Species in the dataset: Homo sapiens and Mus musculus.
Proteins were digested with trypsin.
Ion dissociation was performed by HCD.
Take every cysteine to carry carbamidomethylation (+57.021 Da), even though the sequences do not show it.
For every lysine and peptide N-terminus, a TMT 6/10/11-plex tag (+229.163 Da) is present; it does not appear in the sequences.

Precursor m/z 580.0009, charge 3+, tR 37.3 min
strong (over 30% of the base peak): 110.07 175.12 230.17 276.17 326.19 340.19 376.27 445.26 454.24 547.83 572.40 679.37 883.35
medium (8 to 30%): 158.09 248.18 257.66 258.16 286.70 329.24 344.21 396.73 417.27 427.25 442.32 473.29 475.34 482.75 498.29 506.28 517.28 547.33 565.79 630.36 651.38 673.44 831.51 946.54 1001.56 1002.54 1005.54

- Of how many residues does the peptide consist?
  Residues: 12.

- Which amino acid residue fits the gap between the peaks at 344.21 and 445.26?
  The separation is 101.05, consistent with threonine (T) at residue mass 101.05.

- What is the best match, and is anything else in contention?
  NTPHLN(+0.98)GTTPVK, firm

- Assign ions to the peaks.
  imm(H) 110.07, intact tag 230.17, y3++ 286.70, b4++ 340.19, b1 344.21, y1 376.27, b5++ 396.73, a2 417.27, b2-H2O 427.25, b2 445.26, b6++ 454.24, y2 475.34, b7++ 482.75, y3 572.40, a4 651.38, y4 673.44, b4 679.37, y6 831.51, y7 946.54